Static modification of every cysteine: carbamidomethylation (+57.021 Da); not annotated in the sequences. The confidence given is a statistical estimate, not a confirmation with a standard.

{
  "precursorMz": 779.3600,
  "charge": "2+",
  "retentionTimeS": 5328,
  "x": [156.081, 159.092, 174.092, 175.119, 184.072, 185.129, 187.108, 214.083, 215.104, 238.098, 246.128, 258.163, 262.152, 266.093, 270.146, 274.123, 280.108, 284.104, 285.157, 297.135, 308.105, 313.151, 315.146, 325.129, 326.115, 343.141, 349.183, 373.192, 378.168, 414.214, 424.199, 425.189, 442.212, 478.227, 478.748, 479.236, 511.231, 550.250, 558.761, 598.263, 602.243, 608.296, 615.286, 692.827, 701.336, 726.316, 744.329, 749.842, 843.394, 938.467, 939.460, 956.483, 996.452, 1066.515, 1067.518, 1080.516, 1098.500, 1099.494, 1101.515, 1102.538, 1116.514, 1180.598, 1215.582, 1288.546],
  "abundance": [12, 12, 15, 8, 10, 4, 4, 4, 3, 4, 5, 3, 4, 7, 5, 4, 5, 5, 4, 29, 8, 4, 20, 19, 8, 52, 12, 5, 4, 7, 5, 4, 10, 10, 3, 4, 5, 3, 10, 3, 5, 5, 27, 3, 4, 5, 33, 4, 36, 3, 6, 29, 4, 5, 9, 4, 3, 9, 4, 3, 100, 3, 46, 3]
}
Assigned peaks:
175.119	y1
262.152	y2
349.183	y3
478.227	y4
615.286	y5
744.329	y6
843.394	y7
956.483	y8
478.748	y8^2
1116.514	y9
558.761	y9^2
1215.582	y10
608.296	y10^2
701.336	y11^2
343.141	b2
442.212	b3
602.243	b4
598.263	y5-NH3
726.316	y6-H2O
938.467	y8-H2O
939.460	y8-NH3
1098.500	y9-H2O
1099.494	y9-NH3
550.250	y9-NH3^2
692.827	y11-NH3^2
325.129	b2-H2O
326.115	b2-NH3
424.199	b3-H2O
315.146	a2
414.214	a3
246.128	int(CL-CO)
274.123	int(CL)
373.192	int(VCL)
159.092	imm. W
Sequences that fit:
- [+42.0106]-NWVCLVEHESSR	0.75
Measured neutral mass: 1556.705 Da

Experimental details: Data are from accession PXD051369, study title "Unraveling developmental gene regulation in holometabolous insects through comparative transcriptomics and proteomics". Sample source (organism): Bombyx mori. Sample conditions: material: whole animal; time: pupa, day 3 post-pupation; stage: pupa. The proteins had been digested by trypsin. Acquisition: HCD on Orbitrap Exploris 480.